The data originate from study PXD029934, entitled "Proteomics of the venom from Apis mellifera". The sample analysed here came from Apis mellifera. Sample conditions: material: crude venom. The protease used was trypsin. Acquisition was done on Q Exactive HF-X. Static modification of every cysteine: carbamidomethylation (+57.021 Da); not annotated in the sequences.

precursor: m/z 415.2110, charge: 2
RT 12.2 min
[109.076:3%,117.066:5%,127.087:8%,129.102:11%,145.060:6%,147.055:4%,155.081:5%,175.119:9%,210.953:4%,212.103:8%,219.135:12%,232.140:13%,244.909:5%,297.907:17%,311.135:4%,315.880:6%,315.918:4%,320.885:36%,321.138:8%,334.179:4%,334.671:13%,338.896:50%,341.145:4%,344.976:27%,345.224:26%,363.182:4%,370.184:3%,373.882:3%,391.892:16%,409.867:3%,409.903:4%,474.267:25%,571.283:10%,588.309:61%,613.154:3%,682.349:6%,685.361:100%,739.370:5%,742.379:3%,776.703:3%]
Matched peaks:
175.119  y1 +R
232.140  y2 +G
345.224  y3 +L
474.267  y4 +E
588.309  y5 +N
685.361  y6 +P
742.379  y7 +G
145.060  b2 +SG
571.283  y5-17
334.179  y6-18^2
334.671  y6-17^2
363.182  y7-17^2
117.066  a2
127.087  internal GP-28
155.081  internal GP
212.103  internal PN
341.145  internal PNE
Sequence: SGPNELGR - 99%
Elemental formula: C33H56N12O13; Theoretical neutral mass: 828.4090 Da; Precursor error: -1.8 ppm; Matched intensity: 56%; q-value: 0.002; Cleavage: one end was not made by the enzyme; Residues the ladder does not order: none